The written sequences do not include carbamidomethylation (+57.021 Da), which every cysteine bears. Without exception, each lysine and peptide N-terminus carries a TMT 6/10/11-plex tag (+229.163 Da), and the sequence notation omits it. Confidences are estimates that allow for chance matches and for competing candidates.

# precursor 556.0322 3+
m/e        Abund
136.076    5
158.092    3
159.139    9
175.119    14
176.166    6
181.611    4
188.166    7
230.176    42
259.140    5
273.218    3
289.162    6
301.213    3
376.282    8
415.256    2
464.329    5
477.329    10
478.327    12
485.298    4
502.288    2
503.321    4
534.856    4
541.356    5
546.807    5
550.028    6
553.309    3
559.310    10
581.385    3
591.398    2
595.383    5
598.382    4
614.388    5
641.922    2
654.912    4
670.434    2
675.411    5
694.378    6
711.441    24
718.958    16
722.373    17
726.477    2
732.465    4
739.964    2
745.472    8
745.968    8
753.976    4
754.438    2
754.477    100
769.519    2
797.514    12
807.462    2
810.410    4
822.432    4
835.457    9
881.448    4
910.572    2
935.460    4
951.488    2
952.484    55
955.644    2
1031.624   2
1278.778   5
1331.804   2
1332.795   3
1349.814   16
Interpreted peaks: 376.282: y1 +K, 477.329: y2 +T, 614.388: y3 +H, 711.441: y4 +P, 534.856: y5²⁺ +K, 591.398: y6²⁺ +I, 641.922: y7²⁺ +T, 670.434: y8²⁺ +G, 485.298: b3 +PGT, 598.382: b4 +I, 955.644: b5 +K, 478.327: b5²⁺, 595.383: b7²⁺ +PH, 550.028: prec-H2O³⁺
Rank 1: PGTIKPHTK - very strong, 99%
Modifications: only the fixed ones; Chemical formula: C68[13C]12H135N16[15N]3O18; Calculated monoisotopic mass: 1665.0546 Da; Explained intensity: 17%; Cleavages seen: 8 of 8; Neutral mass: 1665.075 Da; Stretches of unproven order: none

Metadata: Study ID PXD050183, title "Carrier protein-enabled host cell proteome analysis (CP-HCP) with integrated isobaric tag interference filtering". Source species: Escherichia coli. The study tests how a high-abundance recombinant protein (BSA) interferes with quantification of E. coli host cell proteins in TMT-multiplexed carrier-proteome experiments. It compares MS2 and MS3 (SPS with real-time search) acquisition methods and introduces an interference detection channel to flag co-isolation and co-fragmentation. Experimental condition: strain: DH5-alpha; material: cell lysate digest; medium: LB broth. Enzyme used for proteolysis: trypsin. Note that the data were acquired on Orbitrap Fusion with HCD fragmentation.